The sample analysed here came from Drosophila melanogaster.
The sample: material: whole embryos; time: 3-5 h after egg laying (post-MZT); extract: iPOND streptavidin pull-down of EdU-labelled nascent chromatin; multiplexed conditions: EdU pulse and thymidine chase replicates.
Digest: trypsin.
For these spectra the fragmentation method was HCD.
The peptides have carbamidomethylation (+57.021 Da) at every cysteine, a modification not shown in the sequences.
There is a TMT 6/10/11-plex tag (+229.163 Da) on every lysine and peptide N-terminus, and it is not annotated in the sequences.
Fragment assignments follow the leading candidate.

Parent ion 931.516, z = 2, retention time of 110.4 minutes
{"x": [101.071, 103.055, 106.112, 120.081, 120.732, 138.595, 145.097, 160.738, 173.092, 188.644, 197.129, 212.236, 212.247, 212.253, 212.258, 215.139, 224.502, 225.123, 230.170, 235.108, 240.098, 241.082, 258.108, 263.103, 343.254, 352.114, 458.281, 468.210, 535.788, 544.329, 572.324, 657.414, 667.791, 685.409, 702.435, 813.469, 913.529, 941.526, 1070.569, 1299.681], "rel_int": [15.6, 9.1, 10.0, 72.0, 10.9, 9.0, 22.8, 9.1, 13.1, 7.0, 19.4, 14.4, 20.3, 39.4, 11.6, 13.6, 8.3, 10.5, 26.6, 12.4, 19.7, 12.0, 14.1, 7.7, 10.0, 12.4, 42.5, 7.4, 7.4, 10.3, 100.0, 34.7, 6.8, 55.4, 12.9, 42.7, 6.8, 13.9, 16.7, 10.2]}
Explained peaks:
ion	m/z
b1	343.254
b2	458.281
b3	572.324
b4	685.409
b5	813.469
b6	941.526
b7	1070.569
a3	544.329
a4	657.414
a6	913.529
TA-CO internal	145.097
TA internal	173.092
LT-H2O internal	197.129
LT internal	215.139
DF-CO internal	235.108
QE-H2O internal	240.098
QE internal	258.108
DF internal	263.103
Q immonium	101.071
F immonium	120.081
intact tag	230.170
Sequences that fit: {"LDNLQQEIDFLTAL": "good"}
Elemental formula: C81[13C]4H137N18[15N]O27; Matched intensity: 71%; Cleavages seen: 7 of 13; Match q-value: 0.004; Species: Homo sapiens; Termini: one end was not made by the enzyme; Order taken from the database: I8-L14